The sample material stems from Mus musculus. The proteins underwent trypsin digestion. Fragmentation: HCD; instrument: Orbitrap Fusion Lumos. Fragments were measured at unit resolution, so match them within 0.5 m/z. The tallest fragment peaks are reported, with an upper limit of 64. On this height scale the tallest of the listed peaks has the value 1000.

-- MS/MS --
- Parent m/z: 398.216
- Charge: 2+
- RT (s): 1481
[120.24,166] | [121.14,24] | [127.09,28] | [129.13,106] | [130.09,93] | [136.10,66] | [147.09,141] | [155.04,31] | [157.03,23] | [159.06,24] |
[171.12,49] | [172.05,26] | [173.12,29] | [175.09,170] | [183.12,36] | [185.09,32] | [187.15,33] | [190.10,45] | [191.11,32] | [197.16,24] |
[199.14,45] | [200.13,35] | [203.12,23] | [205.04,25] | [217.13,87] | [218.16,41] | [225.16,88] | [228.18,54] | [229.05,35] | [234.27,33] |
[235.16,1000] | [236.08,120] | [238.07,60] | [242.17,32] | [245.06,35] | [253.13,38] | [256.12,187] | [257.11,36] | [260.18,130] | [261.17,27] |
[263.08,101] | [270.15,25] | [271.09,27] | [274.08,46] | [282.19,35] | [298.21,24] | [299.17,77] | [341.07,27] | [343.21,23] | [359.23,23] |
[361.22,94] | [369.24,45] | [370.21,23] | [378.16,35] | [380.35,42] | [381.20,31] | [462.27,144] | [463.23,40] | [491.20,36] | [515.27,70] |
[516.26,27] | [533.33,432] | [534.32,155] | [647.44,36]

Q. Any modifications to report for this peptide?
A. No modification to report.

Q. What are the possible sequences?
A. DFATTLK [0.99]

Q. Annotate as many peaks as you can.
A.
ion	m/z
Imm-F	120.24
y1-H2O	129.13
y1	147.09
a2	235.16
y2-H2O	242.17
b2-H2O	245.06
y2	260.18
b2	263.08
y3-H2O	343.21
y3	361.22
y4	462.27
y4 13C	463.23
y5-H2O	515.27
y5	533.33
y5 13C	534.32

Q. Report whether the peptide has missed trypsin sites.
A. Missed sites: 0.

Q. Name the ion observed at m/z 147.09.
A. m/z 147.09 is due to y1, that is, the last residue (K), charge 1+.

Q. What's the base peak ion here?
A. m/z 235.16 = a2; the first 2 residues (DF), charge 1+, minus CO.